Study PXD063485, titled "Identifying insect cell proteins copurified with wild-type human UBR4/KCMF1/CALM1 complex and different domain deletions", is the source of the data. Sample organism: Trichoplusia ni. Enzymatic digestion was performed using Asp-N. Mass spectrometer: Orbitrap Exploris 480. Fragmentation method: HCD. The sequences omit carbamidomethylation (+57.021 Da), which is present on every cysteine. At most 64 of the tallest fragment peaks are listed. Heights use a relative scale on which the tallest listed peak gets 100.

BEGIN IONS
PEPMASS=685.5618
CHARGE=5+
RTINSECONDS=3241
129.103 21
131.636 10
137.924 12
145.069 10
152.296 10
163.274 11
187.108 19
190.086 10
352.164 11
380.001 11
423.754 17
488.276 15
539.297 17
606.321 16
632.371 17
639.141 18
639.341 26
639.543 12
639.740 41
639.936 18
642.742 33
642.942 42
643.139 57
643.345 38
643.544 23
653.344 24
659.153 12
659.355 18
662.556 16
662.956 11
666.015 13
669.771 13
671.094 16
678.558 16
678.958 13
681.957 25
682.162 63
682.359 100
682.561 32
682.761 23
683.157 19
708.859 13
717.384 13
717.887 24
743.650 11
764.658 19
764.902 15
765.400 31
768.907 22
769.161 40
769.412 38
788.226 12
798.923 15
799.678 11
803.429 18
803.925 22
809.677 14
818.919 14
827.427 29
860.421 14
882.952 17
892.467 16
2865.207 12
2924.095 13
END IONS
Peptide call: DVHTKYERCKVIIQGYKSNEETLKRTVE
Probability: 0.90
Theoretical neutral mass: 3422.7616 Da | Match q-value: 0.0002 | From protein: Transforming acidic coiled-coil-containing protein 3-like (LOC113498927, A0A7E5W2Z6) | Protein positions: 211-238 | Protein's organism: Trichoplusia ni | Residues whose order the peaks leave open: T4-V11, I13-Q14, S18-E20, T22-L23, K24-E28
Fragment matches: 187.108: a2, 352.164: b3, 423.754: y7(2+), 488.276: y8(2+), 632.371: y5, 642.742: y26(5+), 642.942: y26(5+) M+1, 643.139: y26(5+) M+2, 643.345: y26(5+) M+3, 653.344: y11(2+), 662.556: y27(5+), 681.957: parent-H2O(5+), 682.162: parent-NH3(5+), 682.359: parent-NH3(5+) M+1, 682.561: parent-NH3(5+) M+2, 682.761: parent-NH3(5+) M+3, 708.859: b11(2+), 717.384: y12(2+), 765.400: b12(2+), 798.923: y13(2+), 818.919: y14-NH3(2+), 827.427: y14(2+), 882.952: y15-NH3(2+)